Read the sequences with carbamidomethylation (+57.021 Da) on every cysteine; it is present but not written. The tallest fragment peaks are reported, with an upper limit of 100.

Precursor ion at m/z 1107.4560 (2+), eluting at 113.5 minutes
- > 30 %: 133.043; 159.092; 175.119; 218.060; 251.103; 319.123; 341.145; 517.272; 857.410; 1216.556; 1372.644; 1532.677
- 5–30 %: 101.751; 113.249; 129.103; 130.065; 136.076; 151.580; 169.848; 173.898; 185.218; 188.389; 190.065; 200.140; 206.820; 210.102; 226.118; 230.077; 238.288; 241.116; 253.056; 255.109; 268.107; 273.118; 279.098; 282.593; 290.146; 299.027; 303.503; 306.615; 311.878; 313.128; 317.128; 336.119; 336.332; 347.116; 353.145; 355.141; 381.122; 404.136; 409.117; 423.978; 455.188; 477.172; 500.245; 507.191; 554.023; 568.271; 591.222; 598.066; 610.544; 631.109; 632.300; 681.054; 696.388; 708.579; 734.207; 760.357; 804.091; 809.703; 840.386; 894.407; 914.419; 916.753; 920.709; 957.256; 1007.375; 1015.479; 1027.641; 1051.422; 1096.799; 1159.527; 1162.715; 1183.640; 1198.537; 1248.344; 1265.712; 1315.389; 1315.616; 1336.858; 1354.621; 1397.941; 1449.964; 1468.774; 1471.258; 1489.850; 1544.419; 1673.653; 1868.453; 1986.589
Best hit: DYGCWCGVGGSGTPQDNIDR
Est. probability: 0.99
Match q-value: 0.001
Order not shown by the fragments: D1-Y2, C4-W5, G10-S11, G12-T13, N17-I18
Assignments: 133.043 (imm C(cam)), 136.076 (imm Y), 159.092 (imm W), 175.119 (y1), 190.065 (int(GC-CO)), 218.060 (int(GC)), 226.118 (int(PQ)), 230.077 (int(DN)), 251.103 (a2), 273.118 (y2-NH3), 279.098 (b2), 290.146 (y2), 317.128 (int(CGV)), 319.123 (int(CW-CO)), 336.119 (b3), 341.145 (int(PQD)), 347.116 (int(CW)), 381.122 (int(YGC)), 404.136 (int(GCW)), 455.188 (int(PQDN)), 500.245 (y4-NH3), 517.272 (y4), 568.271 (int(PQDNI)), 632.300 (y5), 760.357 (y6), 840.386 (y7-NH3), 857.410 (y7), 1015.479 (y9), 1159.527 (y11), 1198.537 (y12-H2O), 1216.556 (y12), 1315.616 (y13), 1354.621 (y14-H2O), 1372.644 (y14), 1532.677 (y15)

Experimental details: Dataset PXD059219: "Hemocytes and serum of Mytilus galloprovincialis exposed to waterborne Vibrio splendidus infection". The sample was prepared from Mytilus galloprovincialis. Experimental condition: run type: fraction series; material: hemocytes; tmt mix: 5 control and 5 Vibrio splendidus infected pools; fraction: high pH fraction 1. Digestion of the proteins employed trypsin. MS instrument: LTQ Orbitrap Elite.